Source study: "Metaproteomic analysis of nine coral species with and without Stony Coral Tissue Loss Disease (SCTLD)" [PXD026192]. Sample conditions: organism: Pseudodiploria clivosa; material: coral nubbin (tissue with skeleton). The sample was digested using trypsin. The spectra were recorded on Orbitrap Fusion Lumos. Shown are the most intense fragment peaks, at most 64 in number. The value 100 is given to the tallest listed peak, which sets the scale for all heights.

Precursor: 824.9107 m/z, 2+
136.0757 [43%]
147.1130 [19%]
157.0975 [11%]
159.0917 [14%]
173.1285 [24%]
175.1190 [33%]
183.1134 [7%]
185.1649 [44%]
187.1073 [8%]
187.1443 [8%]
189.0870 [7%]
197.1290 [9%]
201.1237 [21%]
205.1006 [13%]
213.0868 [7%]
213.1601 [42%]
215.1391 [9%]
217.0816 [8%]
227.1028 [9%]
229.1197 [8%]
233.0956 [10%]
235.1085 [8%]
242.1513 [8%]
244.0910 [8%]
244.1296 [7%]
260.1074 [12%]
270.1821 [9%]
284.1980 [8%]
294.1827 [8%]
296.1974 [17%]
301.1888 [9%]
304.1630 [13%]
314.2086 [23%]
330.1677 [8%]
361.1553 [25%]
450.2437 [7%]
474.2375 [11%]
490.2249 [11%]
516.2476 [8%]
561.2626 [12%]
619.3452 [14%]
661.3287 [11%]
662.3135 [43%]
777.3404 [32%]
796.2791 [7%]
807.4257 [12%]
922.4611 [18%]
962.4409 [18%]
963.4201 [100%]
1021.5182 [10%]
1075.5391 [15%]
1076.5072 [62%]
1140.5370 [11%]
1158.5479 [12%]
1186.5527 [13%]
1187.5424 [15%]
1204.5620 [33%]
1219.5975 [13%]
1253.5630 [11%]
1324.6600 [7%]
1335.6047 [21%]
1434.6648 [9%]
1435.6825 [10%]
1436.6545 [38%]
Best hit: LVTMQIWDTAGQ[+0.9840]ER
How sure: 98%
PTMs: deamidation on Q12; Molecular formula: C71H113N19O24S; Calculated monoisotopic mass: 1647.7927 Da; Intensity explained: 65%; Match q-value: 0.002
Ions assigned: 175.12 (y1), 304.16 (y2), 490.22 (y4), 561.26 (y5), 662.31 (y6), 777.34 (y7), 963.42 (y8), 1076.51 (y9), 1204.56 (y10), 1335.60 (y11), 1436.65 (y12), 213.16 (b2), 314.21 (b3), 1186.55 (y10-H2O), 1187.54 (y10-NH3), 296.20 (b3-H2O), 185.16 (a2), 173.13 (internal VT-CO), 183.11 (internal VT-H2O), 189.09 (internal DT-CO), 201.12 (internal VT), 205.10 (internal TM-CO), 217.08 (internal DT), 233.10 (internal TM), 242.15 (internal QI), 260.11 (internal MQ), 361.16 (internal TMQ), 474.24 (internal TMQI), 516.25 (internal IWDT), 159.09 (imm(W))